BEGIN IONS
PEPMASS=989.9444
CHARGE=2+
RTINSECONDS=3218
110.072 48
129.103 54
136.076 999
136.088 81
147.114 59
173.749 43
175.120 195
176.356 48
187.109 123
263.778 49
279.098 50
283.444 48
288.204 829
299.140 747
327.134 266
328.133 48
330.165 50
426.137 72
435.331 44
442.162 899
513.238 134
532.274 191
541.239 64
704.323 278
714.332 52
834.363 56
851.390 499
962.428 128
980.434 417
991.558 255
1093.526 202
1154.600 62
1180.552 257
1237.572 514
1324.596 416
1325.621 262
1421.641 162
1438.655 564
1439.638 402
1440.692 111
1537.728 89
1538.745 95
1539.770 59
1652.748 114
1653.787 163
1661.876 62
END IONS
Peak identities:
136.076 Y immonium
442.162 b3
288.204 y2
299.140 a2
1438.655 y13
1237.572 y11
851.390 y7
980.434 y8
1324.596 y12
704.323 y6
327.134 b2
1180.552 y10
1093.526 y9
175.120 y1
532.274 y4
962.428 y8-H2O
1652.748 y15
1537.728 y14
834.363 y7-NH3
330.165 internal-SIE
279.098 internal-YD
Candidate peptides:
1) YYDVNSGSIEFGDEDIR | confident
Formula: C86H123N21O33; Explained intensity: 75%; Species: Saccharomyces cerevisiae; Measured neutral mass: 1977.874 Da

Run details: The sample was sourced from Saccharomyces cerevisiae. Experimental condition: material: mitochondria; genotype: wild type; method: Orbitrap Exploris 480, DDA positive mode. The protease here was trypsin. Fragmentation mode: HCD.